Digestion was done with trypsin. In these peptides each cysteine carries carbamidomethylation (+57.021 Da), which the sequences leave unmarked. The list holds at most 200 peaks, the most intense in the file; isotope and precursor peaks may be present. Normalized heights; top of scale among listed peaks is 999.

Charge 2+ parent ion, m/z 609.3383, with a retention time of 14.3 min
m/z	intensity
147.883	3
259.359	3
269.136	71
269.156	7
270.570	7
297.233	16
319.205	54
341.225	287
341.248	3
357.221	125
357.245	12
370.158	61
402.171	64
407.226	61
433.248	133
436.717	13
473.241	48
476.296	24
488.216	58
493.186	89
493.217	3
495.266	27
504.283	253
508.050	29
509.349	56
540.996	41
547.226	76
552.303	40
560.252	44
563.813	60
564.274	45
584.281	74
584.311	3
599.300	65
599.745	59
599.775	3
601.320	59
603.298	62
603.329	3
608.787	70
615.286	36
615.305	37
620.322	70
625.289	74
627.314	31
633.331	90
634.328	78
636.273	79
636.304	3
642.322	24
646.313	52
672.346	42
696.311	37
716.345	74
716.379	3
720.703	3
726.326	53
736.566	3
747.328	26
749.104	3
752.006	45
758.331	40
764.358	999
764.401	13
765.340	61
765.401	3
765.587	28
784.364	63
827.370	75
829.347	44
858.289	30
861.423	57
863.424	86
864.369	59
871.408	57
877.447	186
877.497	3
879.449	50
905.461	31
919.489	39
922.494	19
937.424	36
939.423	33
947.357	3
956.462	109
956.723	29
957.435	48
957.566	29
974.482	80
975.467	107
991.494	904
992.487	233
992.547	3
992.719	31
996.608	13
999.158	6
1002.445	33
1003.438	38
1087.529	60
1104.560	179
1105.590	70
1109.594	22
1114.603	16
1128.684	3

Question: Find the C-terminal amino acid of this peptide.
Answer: The residue is lysine (K).

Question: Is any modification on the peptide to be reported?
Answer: None.

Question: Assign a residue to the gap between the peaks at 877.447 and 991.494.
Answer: Delta = 114.047; match: asparagine (N) (residue mass 114.043).

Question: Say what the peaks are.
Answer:
| m/z | ion |
|---|---|
| 319.205 | y3 |
| 341.225 | b3 |
| 433.248 | y4 |
| 504.283 | y5 |
| 615.305 | y6-H2O |
| 633.331 | y6 |
| 747.328 | y7-NH3 |
| 764.358 | y7 |
| 877.447 | y8 |
| 974.482 | y9-NH3 |
| 991.494 | y9 |
| 1087.529 | y10-NH3 |
| 1104.560 | y10 |

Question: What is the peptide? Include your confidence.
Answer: LLNLMEANTAK
Certainty: 99%
Lower-ranked matches: n/a

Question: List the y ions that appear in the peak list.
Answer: y3, y4, y5, y6, y7, y8, y9 and y10.

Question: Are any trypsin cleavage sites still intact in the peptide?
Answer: Missed cleavages: none.

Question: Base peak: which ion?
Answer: The annotation at m/z 764.358 is y7, which stands for the last 7 residues (MEANTAK), charge 1+.

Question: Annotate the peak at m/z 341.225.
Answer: m/z 341.225 is assigned as b3, that is, the first 3 residues (LLN), charge 1+.